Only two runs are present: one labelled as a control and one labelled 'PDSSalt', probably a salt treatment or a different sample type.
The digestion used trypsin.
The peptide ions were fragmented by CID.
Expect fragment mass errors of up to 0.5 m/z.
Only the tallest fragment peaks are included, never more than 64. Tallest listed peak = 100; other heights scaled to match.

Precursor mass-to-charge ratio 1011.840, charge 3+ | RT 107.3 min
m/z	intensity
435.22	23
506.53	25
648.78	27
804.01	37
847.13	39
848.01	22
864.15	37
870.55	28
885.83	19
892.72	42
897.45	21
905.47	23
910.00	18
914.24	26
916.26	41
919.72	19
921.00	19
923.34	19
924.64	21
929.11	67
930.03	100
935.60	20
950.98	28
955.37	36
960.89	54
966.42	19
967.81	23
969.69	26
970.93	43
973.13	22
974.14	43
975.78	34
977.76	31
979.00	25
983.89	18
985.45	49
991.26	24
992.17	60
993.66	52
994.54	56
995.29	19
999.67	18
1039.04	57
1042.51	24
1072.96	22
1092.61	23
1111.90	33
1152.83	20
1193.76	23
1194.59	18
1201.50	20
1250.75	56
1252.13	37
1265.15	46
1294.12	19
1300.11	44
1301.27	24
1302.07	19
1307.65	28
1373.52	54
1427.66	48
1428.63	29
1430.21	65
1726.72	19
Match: FVDDPQTEGIVLIGEIGGTAEEDAAAFIR
Certainty: 90%
Runners-up: none
PTMs: none; Monoisotopic mass: 3032.4979 Da; Matched intensity: 26%; Bonds covered: 10 of 28; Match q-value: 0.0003; Measured neutral mass: 3032.498 Da
Peaks accounted for:
1430.21 → b28^2
1250.75 → y12
1427.66 → b13
1300.11 → b26^2
892.72 → y8 or b17^2
804.01 → y16^2
864.15 → b16^2
1428.63 → b13 13C
1307.65 → y13
506.53 → y4
1193.76 → y11 or b23^2
435.22 → y3
1092.61 → y10
1201.50 → b11
921.00 → b18^2
966.42 → y19^2